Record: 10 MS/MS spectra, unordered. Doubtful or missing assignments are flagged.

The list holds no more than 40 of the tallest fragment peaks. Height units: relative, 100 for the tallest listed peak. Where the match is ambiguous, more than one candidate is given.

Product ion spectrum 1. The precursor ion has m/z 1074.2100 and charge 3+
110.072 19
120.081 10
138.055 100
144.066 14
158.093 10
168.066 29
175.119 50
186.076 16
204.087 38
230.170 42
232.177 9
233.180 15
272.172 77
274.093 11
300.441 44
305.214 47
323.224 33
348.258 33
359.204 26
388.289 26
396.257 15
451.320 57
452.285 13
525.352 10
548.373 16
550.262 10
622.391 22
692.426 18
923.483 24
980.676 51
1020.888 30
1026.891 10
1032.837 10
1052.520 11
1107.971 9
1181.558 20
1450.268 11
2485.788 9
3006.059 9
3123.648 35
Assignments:
m/z 451.320: y1
m/z 980.676: y3
m/z 452.285: b1
m/z 622.391: b3
m/z 923.483: b6
m/z 1052.520: b7
m/z 1181.558: b8
m/z 525.352: y4-H3PO4++
m/z 120.081: imm F
m/z 305.214: tag ion
Best hit: (tmtpro)-FGLEGDEESTM(ox)LEESVS(ph)PK(tmtpro)K(tmtpro), probability 0.85
Formula: C118[13C]21H226N25[15N]6O50PS | Calculated mass: 3219.6080 Da | Mass error: +0.1 ppm | Intensity explained: 25% | From protein: Talin-2 (TLN2, Q9Y4G6)

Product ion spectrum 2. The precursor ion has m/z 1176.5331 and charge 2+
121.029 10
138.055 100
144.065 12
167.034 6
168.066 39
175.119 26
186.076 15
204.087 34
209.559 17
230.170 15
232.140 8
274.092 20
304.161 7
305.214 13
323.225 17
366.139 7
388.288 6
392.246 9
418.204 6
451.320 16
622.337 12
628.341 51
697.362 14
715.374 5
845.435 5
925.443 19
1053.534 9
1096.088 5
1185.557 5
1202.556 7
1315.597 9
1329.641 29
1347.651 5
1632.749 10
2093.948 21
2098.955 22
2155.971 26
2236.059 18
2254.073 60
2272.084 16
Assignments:
m/z 175.119: y1
m/z 304.161: y2
m/z 418.204: y3
m/z 628.341: y5
m/z 392.246: b1
m/z 622.337: b3
m/z 925.443: b6
m/z 1315.597: b9
m/z 697.362: y6-H3PO4
m/z 1053.534: y9-H3PO4
m/z 1329.641: y11-H3PO4
m/z 1632.749: y14-H3PO4
m/z 305.214: tag ion
Best hit: (tmtpro)-STETSDFENIES(ph)PLNER, probability 0.99
Formula: C89[13C]7H152N23[15N]2O41P | Calculated mass: 2351.0491 Da | Mass error: +1.1 ppm | Intensity explained: 29% | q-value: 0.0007 | From protein: Ubiquitin carboxyl-terminal hydrolase 47 (USP47, Q96K76)

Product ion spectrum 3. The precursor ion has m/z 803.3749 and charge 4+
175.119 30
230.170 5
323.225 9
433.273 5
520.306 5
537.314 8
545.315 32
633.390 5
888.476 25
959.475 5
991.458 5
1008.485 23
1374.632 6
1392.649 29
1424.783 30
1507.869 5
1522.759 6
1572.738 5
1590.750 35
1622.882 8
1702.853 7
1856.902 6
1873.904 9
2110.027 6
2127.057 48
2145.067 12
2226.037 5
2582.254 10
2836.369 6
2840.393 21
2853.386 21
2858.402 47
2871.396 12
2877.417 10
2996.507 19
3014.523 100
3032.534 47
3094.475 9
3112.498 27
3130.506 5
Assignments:
m/z 175.119: y1
m/z 545.315: y4
m/z 1008.485: y8
m/z 1392.649: y12
m/z 1590.750: y14
m/z 433.273: b1
m/z 520.306: b2
m/z 633.390: b3
m/z 991.458: y8-NH3
m/z 1374.632: y12-H2O
m/z 1572.738: y14-H2O
m/z 1873.904: y17-H3PO4
m/z 2127.057: y19-H3PO4
m/z 888.476: b6-H3PO4
m/z 1522.759: b11-H3PO4
Best hit: (tmtpro)-QSLGES(ph)PRTLS(ph)PTPSAEGYQDVRDR, probability 0.85
Formula: C122[13C]7H211N37[15N]2O52P2 | Calculated mass: 3209.4716 Da | Mass error: -0.3 ppm | Intensity explained: 38% | From protein: Actin-binding LIM protein 1 (ABLIM1, O14639)

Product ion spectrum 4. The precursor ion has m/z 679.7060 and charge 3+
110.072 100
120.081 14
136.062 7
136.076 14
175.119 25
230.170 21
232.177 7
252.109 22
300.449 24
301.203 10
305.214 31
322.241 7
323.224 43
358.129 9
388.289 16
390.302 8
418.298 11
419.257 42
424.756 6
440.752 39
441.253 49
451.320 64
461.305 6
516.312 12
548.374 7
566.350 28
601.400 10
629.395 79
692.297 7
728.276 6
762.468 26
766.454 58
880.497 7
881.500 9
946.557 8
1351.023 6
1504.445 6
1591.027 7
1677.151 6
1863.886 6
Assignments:
m/z 451.320: y1
m/z 566.350: y2
m/z 419.257: b1
m/z 516.312: b2
m/z 629.395: b3
m/z 766.454: b4
m/z 880.497: b5
m/z 440.752: b5++
m/z 762.468: y4-H3PO4
m/z 946.557: y6-H3PO4
m/z 601.400: a3
m/z 252.109: internal HN
m/z 110.072: imm H
m/z 305.214: tag ion
Best hit: (tmtpro)-NPIHNIPST(ph)LDK(tmtpro), probability 0.80; alternatively (tmtpro)-NPIHNIPS(ph)TLDK(tmtpro), probability 0.15
From protein: Actin remodeling regulator NHS (NHS, Q6T4R5)

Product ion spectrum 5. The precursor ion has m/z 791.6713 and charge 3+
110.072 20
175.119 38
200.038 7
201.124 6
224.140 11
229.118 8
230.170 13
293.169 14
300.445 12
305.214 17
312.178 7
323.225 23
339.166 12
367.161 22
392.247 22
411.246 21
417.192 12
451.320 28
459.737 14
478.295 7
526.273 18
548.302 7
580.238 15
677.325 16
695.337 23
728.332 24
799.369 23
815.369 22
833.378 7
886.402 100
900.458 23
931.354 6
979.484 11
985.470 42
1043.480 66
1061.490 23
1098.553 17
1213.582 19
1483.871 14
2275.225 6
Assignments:
m/z 175.119: y1
m/z 312.178: y2
m/z 411.246: y3
m/z 526.273: y4
m/z 728.332: y6
m/z 799.369: y7
m/z 886.402: y8
m/z 985.470: y9
m/z 1098.553: y10
m/z 1213.582: y11
m/z 392.247: b1
m/z 548.302: b3-H3PO4
m/z 695.337: b4-H3PO4
m/z 201.124: internal SI
m/z 229.118: internal ID
m/z 110.072: imm H
m/z 305.214: tag ion
Best hit: (tmtpro)-SSS(ph)M(ox)S(ph)SIDLVSASDDVHR, probability 0.25; alternatively (tmtpro)-SSS(ph)M(ox)SS(ph)IDLVSASDDVHR, probability 0.25; alternatively (tmtpro)-SS(ph)SM(ox)SS(ph)IDLVSASDDVHR, probability 0.15; alternatively (tmtpro)-SSSM(ox)S(ph)S(ph)IDLVSASDDVHR, probability 0.15

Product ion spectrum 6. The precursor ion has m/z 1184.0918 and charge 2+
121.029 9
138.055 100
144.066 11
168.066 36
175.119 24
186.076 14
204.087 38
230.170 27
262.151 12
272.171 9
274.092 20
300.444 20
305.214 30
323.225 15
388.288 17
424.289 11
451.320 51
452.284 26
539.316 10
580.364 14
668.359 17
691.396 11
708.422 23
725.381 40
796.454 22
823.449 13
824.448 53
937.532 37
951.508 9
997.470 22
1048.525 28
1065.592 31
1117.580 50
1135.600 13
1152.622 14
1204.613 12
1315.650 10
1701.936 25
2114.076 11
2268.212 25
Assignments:
m/z 451.320: y1
m/z 580.364: y2
m/z 708.422: y3
m/z 823.449: y4
m/z 951.508: y5
m/z 452.284: b1
m/z 539.316: b2
m/z 668.359: b3
m/z 725.381: b4
m/z 824.448: b5
m/z 937.532: b6
m/z 1065.592: b7
m/z 1152.622: b8
m/z 691.396: y3-NH3
m/z 1117.580: y7-H3PO4
m/z 1204.613: y8-H3PO4
m/z 1135.600: b8-NH3
m/z 424.289: a1
m/z 796.454: a5
m/z 305.214: tag ion
Best hit: (tmtpro)-FSEGVLQSPS(ph)QDQEK(tmtpro), probability 0.95
Formula: C87[13C]14H162N21[15N]4O37P | Calculated mass: 2366.1652 Da | Mass error: +1.6 ppm | Intensity explained: 51% | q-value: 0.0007 | From protein: 182 kDa tankyrase-1-binding protein (TNKS1BP1, Q9C0C2)

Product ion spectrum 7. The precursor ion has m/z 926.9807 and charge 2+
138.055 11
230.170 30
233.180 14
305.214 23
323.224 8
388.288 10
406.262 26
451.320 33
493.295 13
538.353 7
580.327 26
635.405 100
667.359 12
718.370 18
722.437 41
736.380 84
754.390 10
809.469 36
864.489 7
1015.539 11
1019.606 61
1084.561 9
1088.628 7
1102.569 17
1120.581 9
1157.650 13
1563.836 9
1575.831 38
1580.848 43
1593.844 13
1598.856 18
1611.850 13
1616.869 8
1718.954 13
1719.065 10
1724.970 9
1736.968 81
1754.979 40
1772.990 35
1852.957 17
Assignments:
m/z 451.320: y1
m/z 538.353: y2
m/z 635.405: y3
m/z 722.437: y4
m/z 809.469: y5
m/z 1019.606: y7
m/z 406.262: b1
m/z 493.295: b2
m/z 580.327: b3
m/z 667.359: b4
m/z 1088.628: y8-H3PO4
m/z 736.380: b5-H3PO4
m/z 1120.581: b9-H3PO4
m/z 1852.957: precursor
m/z 305.214: tag ion
Best hit: (tmtpro)-TSSSS(ph)PLSSPSK(tmtpro), probability 0.99
Formula: C63[13C]14H132N15[15N]4O30P | Calculated mass: 1851.9476 Da | Mass error: -0.4 ppm | Intensity explained: 50% | From protein: Testis-expressed protein 2 (TEX2, Q8IWB9)

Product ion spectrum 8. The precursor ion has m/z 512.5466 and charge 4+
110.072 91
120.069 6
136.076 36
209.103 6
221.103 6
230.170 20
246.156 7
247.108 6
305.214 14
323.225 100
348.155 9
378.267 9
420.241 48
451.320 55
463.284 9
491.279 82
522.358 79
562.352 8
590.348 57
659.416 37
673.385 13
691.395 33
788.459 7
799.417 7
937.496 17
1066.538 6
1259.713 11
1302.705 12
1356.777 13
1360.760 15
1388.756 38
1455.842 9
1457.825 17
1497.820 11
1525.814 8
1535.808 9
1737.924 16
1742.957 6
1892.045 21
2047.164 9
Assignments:
m/z 451.320: y1
m/z 522.358: y2
m/z 659.416: y3
m/z 788.459: y4
m/z 1259.713: b9
m/z 1388.756: b10
m/z 1525.814: b11
m/z 1360.760: a10
m/z 1497.820: a11
m/z 2047.164: precursor
m/z 110.072: imm H
m/z 305.214: tag ion
Best hit: (tmtpro)-LLEQGTLAEEHAK(tmtpro), probability 0.90
Formula: C78[13C]14H153N19[15N]4O28 | Calculated mass: 2046.1607 Da | Mass error: -1.6 ppm | Intensity explained: 39% | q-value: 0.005 | From protein: Mitogen-activated protein kinase 4 (MAPK4, P31152)

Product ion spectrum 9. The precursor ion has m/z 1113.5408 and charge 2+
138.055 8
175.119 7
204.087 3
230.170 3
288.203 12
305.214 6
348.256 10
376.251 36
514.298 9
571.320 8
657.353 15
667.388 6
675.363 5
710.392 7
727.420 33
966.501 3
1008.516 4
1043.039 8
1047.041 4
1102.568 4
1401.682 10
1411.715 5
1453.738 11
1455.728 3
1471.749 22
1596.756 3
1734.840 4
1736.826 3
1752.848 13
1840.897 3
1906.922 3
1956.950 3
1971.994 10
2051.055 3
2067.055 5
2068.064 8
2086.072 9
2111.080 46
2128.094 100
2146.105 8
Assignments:
m/z 175.119: y1
m/z 288.203: y2
m/z 514.298: y4
m/z 727.420: y6
m/z 376.251: b1
m/z 675.363: b4
m/z 710.392: y6-NH3
m/z 1008.516: y9-H2O
m/z 1453.738: y14-H3PO4
m/z 1752.848: y17-H3PO4
m/z 657.353: b4-H2O
m/z 1102.568: b9-H3PO4
m/z 1401.682: b12-H3PO4
m/z 1840.897: b16-H3PO4
m/z 348.256: a1
m/z 305.214: tag ion
Best hit: (tmtpro)-APSDSSLGT(ph)PSDGRPELR, probability 0.35; alternatively (tmtpro)-APSDSSLGTPS(ph)DGRPELR, probability 0.20; alternatively (tmtpro)-APSDS(ph)SLGTPSDGRPELR, probability 0.15; alternatively (tmtpro)-APSDSS(ph)LGTPSDGRPELR, probability 0.10

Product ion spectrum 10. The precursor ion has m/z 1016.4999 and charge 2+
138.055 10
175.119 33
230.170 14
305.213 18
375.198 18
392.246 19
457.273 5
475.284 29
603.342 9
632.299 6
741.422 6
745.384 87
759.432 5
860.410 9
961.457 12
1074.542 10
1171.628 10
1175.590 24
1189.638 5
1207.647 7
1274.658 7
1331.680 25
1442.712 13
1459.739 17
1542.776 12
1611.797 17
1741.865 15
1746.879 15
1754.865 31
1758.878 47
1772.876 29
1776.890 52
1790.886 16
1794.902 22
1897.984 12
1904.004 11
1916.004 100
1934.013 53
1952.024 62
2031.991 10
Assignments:
m/z 175.119: y1
m/z 375.198: y3
m/z 632.299: y5
m/z 745.384: y6
m/z 860.410: y7
m/z 961.457: y8
m/z 1074.542: y9
m/z 1175.590: y10
m/z 1274.658: y11
m/z 1331.680: y12
m/z 1459.739: y13
m/z 392.246: b1
m/z 1442.712: y13-NH3
m/z 1542.776: y14-H3PO4
m/z 475.284: b2-H3PO4
m/z 603.342: b3-H3PO4
m/z 759.432: b5-H3PO4
m/z 1189.638: b9-H3PO4
m/z 2031.991: precursor
m/z 305.213: tag ion
Best hit: (tmtpro)-ST(ph)QGVTLTDLQEAER, probability 0.99
Formula: C75[13C]7H140N21[15N]2O34P | Calculated mass: 2030.9846 Da | Mass error: +0.3 ppm | Intensity explained: 41% | From protein: Protein phosphatase 1 regulatory subunit 12B (PPP1R12B, O60237)

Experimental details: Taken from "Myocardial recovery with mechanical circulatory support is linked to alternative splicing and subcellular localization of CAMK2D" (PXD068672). The sample was prepared from Homo sapiens. SP3 digestion with Lys-C/trypsin, serial TiO2 then Fe-NTA phosphopeptide enrichment, TMTpro labelling, high-pH reversed-phase fractionation into 12 fractions, nanoLC C18 on Q Exactive HF-X, MS2 by HCD. Digestion protease: trypsin. Note that the instrument was Q Exactive HF-X. Note that fragments of known charge are reported as if singly charged.